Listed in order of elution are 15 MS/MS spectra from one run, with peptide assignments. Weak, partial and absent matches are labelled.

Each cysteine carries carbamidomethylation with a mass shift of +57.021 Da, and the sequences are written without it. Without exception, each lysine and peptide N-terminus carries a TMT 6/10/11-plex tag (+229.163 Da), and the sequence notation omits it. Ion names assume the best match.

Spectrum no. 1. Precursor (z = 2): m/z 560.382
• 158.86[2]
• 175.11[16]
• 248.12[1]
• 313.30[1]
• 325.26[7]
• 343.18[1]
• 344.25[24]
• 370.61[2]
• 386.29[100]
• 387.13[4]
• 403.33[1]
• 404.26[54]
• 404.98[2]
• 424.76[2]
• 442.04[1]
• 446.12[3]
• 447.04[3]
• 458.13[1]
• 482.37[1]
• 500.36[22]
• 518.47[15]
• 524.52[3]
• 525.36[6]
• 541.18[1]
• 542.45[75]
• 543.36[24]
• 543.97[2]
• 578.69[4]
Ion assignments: none made
Shortlist: unknown
Precursor neutral mass: 1118.749 Da

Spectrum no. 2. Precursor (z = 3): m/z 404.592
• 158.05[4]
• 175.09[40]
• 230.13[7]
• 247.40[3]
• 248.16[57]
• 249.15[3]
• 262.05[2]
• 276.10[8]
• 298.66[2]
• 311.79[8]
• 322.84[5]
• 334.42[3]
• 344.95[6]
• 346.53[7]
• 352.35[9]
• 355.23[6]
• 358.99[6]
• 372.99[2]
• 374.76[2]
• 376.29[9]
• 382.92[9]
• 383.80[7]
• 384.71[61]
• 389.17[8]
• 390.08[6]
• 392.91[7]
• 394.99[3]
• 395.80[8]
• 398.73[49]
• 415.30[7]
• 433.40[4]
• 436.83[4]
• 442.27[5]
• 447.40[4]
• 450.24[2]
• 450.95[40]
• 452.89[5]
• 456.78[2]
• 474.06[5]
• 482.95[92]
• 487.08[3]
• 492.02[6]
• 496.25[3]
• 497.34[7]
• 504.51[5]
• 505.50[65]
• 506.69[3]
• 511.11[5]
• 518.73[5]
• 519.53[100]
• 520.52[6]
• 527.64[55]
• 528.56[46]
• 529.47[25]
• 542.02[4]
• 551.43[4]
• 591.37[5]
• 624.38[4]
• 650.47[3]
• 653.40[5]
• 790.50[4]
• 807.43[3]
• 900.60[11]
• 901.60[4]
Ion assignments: none made
Shortlist: unassigned
Precursor neutral mass: 1210.754 Da

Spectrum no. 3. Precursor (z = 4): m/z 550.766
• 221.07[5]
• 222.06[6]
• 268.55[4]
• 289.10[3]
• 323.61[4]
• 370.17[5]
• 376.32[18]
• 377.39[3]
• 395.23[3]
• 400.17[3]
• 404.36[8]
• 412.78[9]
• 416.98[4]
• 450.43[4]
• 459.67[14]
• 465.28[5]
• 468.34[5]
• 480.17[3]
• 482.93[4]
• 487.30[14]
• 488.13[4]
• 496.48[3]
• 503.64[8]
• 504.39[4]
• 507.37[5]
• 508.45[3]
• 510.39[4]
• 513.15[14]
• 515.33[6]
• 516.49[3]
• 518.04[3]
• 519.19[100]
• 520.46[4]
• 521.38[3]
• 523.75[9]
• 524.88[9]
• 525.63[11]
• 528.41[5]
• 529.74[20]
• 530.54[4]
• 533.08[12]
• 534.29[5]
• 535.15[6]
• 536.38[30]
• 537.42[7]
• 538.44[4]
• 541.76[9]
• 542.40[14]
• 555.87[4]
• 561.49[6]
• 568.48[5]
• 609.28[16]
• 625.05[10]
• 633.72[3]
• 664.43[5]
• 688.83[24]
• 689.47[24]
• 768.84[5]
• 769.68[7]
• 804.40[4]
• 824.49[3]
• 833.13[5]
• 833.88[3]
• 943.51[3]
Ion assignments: 376.32 = y1, 536.38 = y2, 664.43 = y3, 824.49 = y4, 412.78 = y4 2+, 625.05 = b9 2+, 688.83 = b10 2+, 459.67 = b10 3+, 513.15 = b11 3+, 609.28 = b13 3+, 519.19 = y2-NH3, 377.39 = y1 13C, 537.42 = y2 13C
Shortlist:
* GHAVCDHELQCQCK (prob. 85%)
Mods: only the fixed ones
Chemical formula: C84[13C]8H148N26[15N]2O28S3
Matched intensity: 45%
Cleavages seen: 5 of 13
Precursor neutral mass: 2199.035 Da

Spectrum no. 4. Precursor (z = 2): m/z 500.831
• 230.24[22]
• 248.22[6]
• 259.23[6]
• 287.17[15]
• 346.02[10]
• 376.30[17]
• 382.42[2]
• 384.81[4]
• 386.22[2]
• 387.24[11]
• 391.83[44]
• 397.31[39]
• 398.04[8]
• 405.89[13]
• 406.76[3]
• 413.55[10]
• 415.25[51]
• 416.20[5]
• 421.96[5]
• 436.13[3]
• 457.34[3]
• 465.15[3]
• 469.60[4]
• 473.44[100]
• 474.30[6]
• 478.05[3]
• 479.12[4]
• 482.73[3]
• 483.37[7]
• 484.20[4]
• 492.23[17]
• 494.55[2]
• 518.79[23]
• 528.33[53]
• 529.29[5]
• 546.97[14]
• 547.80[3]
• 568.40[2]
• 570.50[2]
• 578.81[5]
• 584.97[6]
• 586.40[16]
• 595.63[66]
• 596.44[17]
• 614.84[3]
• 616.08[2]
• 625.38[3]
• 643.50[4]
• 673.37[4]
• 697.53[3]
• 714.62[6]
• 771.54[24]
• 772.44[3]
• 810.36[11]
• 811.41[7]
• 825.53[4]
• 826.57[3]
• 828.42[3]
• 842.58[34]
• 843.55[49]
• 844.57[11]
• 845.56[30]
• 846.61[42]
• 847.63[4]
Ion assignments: none made
Shortlist: unknown
Precursor neutral mass: 999.647 Da

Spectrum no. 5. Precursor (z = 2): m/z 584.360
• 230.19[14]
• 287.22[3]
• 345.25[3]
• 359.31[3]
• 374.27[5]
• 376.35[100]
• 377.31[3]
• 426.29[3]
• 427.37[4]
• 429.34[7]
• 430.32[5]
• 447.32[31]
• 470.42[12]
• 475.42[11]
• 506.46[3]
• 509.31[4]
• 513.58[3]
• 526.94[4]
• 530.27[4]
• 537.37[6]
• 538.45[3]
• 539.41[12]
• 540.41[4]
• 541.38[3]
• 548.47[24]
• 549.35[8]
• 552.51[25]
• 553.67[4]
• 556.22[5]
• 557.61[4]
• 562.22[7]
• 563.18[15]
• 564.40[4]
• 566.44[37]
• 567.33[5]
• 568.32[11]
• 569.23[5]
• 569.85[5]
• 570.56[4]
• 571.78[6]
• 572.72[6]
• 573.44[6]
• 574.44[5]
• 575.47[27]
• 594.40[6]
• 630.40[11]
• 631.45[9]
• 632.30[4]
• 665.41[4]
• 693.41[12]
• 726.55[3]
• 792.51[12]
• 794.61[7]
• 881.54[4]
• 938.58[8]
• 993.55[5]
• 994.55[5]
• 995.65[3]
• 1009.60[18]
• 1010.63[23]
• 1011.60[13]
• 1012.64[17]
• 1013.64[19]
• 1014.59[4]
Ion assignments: 376.35 = y1, 475.42 = y2, 574.44 = y3, 631.45 = y4, 794.61 = y5, 881.54 = y6, 287.22 = b1, 374.27 = b2, 537.37 = b3, 594.40 = b4, 693.41 = b5, 792.51 = b6, 359.31 = y1-NH3, 509.31 = a3, 665.41 = a5, 575.47 = prec-H2O 2+, 377.31 = y1 13C, 632.30 = y4 13C
Shortlist:
* GSYGVVK (prob. 85%)
Mods: only the fixed ones
Chemical formula: C48[13C]8H92N10[15N]2O14
Matched intensity: 35%
Cleavages seen: 6 of 6
Precursor neutral mass: 1166.705 Da

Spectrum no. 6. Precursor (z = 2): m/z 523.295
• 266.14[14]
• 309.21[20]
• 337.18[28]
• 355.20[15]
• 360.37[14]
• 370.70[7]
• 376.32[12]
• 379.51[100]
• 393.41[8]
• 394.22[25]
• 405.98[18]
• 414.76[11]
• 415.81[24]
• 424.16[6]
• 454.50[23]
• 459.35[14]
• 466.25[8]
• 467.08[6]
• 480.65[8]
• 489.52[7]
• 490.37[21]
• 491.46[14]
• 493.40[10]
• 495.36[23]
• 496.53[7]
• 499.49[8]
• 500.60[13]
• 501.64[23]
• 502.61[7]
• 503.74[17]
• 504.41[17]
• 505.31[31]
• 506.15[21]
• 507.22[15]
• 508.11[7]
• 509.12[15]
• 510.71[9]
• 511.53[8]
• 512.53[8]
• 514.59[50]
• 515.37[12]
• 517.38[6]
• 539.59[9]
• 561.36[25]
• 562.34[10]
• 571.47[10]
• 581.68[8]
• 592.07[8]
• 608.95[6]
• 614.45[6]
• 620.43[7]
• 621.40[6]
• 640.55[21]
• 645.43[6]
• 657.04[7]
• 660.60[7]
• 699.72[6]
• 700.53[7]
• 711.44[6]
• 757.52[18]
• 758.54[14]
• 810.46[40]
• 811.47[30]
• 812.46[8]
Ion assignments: none made
Shortlist: no peptide assigned
Precursor neutral mass: 1044.575 Da

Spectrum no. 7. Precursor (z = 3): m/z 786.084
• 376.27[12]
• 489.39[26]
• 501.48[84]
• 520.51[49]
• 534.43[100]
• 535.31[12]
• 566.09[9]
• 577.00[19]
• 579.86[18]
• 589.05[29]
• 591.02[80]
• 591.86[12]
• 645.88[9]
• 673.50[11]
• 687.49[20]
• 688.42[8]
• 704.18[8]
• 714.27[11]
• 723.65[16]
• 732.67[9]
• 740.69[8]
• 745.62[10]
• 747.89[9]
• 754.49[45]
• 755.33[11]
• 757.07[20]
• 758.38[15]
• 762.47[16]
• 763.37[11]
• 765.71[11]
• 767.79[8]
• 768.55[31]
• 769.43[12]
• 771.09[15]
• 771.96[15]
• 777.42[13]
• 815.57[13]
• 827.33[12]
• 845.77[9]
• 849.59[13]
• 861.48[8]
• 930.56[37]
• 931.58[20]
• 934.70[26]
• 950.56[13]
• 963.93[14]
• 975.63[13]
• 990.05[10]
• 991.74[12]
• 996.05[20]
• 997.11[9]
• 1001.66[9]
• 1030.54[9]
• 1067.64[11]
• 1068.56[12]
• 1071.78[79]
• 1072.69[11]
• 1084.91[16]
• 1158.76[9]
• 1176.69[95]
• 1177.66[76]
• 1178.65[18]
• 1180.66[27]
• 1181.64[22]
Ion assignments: 376.27 = y1, 489.39 = y2, 762.47 = y5, 849.59 = y6, 950.56 = y7, 1176.69 = y9, 589.05 = y9 2+, 714.27 = y11 2+, 815.57 = b5, 930.56 = b6, 1067.64 = b7, 534.43 = b7 2+, 1180.66 = b8, 591.02 = b8 2+, 704.18 = b10 2+, 754.49 = b11 2+, 934.70 = b15 2+, 687.49 = b4 or y4-H2O, 931.58 = b6 13C, 1177.66 = y9 13C, 1181.64 = b8 13C
Shortlist:
* LTQDQDHLPETSGTDIK (prob. 95%)
Mods: only the fixed ones
Chemical formula: C95[13C]8H168N24[15N]2O36
Matched intensity: 49%
Cleavages seen: 9 of 16
Precursor neutral mass: 2355.230 Da

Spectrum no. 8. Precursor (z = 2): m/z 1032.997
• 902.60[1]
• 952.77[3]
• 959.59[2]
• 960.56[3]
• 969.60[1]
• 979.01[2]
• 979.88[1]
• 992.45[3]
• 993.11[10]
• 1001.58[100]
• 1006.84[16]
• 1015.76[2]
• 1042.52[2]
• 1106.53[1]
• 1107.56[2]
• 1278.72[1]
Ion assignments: none made
Shortlist:
* DENSINGM(+15.99)PNMTVELR (prob. 40%)
* DENSINGMPNM(+15.99)TVELR (prob. 15%)
Positional isomers that this scan does not fully resolve.
Precursor neutral mass: 2063.979 Da

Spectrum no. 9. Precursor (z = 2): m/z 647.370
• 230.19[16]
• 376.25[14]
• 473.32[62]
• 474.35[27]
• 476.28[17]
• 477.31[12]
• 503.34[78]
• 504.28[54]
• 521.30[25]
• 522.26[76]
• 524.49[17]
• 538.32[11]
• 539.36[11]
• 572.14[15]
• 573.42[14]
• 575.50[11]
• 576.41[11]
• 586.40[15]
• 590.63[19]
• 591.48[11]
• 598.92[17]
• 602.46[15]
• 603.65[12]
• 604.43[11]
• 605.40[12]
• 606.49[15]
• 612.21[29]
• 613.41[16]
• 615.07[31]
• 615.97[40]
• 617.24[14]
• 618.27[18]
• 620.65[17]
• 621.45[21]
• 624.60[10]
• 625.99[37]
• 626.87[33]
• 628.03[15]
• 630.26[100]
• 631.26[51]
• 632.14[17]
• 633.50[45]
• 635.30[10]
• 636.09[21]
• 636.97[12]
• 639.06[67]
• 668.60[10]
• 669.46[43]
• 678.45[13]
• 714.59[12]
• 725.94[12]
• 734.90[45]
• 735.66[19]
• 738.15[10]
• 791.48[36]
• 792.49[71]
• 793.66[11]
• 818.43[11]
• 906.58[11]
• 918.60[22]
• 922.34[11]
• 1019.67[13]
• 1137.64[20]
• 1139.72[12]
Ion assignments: 503.34 = y5, 618.27 = y6, 818.43 = y8, 476.28 = b2, 575.50 = b3, 791.48 = b5
Shortlist:
* FVVTDGGITR (prob. 30%)
* GRM(+15.99)AGAEK (prob. 10%)
Different peptides fit this precursor.
Precursor neutral mass: 1292.725 Da

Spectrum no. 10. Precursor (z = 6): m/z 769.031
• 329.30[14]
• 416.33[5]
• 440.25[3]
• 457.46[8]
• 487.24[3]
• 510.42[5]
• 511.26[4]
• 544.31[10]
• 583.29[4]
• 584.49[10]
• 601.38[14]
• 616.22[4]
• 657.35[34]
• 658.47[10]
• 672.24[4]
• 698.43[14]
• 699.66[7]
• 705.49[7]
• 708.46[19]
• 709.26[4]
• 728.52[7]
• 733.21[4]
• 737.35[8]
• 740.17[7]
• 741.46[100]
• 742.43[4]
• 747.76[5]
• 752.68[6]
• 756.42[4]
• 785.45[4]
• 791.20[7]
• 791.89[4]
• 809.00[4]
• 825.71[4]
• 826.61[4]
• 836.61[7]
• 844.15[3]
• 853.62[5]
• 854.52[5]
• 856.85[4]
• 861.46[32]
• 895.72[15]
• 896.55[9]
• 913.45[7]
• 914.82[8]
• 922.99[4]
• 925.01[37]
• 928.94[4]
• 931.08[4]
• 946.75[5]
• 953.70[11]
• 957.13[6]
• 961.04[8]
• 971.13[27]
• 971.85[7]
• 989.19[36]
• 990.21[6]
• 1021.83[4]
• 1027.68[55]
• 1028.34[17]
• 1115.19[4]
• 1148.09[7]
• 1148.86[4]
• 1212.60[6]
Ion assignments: none made
Shortlist: not identified
Precursor neutral mass: 4608.142 Da

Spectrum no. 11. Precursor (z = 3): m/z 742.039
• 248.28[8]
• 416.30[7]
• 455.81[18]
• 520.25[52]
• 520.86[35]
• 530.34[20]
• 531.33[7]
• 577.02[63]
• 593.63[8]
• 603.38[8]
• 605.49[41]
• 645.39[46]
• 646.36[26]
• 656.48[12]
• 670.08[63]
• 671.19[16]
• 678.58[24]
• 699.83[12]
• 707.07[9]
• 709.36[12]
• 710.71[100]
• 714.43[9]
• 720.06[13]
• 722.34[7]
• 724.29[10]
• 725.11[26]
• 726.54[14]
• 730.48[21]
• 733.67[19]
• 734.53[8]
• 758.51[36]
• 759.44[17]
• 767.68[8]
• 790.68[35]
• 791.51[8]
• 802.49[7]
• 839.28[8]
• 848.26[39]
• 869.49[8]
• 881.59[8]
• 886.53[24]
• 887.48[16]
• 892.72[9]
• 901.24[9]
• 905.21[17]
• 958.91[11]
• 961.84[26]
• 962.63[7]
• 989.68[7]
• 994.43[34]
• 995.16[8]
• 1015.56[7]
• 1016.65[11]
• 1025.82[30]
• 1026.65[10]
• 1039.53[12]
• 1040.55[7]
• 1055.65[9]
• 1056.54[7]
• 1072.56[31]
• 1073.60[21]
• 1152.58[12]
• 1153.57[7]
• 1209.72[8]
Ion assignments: none made
Shortlist: not identified
Precursor neutral mass: 2223.095 Da

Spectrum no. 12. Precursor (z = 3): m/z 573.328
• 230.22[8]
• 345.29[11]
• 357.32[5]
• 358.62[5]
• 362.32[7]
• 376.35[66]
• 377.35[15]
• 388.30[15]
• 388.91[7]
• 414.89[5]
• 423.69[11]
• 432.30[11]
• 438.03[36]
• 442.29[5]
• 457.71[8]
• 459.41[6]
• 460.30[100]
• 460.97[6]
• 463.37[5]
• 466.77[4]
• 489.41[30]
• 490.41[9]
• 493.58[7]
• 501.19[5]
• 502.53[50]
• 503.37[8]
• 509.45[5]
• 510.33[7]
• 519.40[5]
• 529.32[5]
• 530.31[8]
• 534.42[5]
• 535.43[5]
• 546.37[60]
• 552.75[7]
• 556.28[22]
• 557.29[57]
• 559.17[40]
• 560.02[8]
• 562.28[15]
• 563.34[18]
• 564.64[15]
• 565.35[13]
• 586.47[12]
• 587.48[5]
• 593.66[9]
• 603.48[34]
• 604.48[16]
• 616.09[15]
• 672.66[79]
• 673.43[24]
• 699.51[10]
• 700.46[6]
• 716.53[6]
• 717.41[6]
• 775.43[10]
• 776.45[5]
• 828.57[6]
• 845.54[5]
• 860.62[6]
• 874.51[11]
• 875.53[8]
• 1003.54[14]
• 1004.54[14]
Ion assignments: none made
Shortlist: no confident match
Precursor neutral mass: 1716.962 Da

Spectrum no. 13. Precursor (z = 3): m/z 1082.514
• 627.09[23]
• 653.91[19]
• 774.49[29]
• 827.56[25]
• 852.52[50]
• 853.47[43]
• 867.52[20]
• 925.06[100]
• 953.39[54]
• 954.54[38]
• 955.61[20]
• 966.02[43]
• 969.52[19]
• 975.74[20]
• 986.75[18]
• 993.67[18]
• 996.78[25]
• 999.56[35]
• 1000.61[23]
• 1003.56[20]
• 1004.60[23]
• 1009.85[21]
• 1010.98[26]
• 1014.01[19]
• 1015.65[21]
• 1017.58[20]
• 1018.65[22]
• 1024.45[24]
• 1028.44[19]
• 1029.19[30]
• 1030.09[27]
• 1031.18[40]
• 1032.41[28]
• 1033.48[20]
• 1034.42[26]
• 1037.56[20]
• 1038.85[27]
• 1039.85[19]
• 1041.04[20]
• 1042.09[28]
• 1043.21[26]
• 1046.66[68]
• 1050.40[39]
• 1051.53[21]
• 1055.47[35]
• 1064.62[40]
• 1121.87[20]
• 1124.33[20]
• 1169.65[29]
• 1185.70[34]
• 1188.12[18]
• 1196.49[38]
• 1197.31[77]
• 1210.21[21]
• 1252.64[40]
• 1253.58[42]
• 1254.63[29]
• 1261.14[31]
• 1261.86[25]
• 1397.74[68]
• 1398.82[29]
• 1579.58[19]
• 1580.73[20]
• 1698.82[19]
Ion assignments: 827.56 = y7, 1185.70 = y11, 1397.74 = y13, 1698.82 = y16, 1188.12 = y22 2+, 1261.86 = y23 2+, 1169.65 = b8, 653.91 = b9 2+, 774.49 = b11 2+, 867.52 = b13 2+, 925.06 = b14 2+, 1031.18 = b16 2+, 1210.21 = b20 2+, 999.56 = b6 or y9, 1124.33 = y21 2+ or b18 2+, 1398.82 = y13 13C
Shortlist:
* YCGNFQAVHLQGEDPDGEATPLIAEER (prob. 90%)
Mods: only the fixed ones
Chemical formula: C137[13C]4H214N37[15N]O48S
Matched intensity: 27%
Cleavages seen: 9 of 26
Precursor neutral mass: 3244.520 Da

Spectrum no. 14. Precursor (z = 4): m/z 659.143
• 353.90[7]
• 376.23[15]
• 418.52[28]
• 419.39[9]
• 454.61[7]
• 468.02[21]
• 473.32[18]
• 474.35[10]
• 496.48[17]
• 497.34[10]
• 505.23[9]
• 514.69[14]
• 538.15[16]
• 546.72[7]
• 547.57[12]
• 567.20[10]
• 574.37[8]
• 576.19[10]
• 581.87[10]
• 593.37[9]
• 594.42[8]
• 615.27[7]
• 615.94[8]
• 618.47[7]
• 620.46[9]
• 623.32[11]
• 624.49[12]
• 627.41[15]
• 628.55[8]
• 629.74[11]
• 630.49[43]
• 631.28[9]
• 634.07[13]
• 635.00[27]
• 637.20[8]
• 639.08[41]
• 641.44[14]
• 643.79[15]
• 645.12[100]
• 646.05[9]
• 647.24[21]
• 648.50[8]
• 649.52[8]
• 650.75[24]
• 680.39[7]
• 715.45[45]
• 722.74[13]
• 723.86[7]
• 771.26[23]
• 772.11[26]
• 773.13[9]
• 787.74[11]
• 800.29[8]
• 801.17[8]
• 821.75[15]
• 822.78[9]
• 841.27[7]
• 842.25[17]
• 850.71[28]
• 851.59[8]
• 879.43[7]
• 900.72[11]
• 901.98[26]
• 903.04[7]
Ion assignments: none made
Shortlist: none found
Precursor neutral mass: 2632.543 Da

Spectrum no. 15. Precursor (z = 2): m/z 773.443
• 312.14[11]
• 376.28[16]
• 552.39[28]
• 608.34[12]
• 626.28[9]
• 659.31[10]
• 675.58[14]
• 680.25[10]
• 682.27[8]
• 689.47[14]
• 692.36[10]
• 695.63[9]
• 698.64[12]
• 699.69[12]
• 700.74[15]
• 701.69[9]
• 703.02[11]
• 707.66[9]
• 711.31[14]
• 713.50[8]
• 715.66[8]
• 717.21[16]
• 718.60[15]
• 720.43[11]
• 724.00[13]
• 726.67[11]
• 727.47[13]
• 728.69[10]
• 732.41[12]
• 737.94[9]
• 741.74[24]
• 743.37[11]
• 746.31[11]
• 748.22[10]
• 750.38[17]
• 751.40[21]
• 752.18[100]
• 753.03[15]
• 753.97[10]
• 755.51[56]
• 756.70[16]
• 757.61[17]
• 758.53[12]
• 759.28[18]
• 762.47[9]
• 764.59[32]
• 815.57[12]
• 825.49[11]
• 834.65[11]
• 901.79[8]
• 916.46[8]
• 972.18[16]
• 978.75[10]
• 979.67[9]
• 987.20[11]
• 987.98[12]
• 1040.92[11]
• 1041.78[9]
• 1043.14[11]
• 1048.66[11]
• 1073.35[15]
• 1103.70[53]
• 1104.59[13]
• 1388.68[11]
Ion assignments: none made
Shortlist: no reliable match
Precursor neutral mass: 1544.871 Da

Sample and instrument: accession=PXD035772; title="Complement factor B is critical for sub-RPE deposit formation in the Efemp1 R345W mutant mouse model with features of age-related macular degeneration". Sample source (organism): Mus musculus. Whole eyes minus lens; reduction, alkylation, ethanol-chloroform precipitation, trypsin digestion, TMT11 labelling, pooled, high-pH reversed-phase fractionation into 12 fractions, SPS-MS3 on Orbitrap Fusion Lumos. Peptides were generated by digestion with trypsin. MS instrument: Orbitrap Fusion Lumos | fragmentation: CID. Low-resolution MS/MS; allow 0.5 m/z on fragment masses.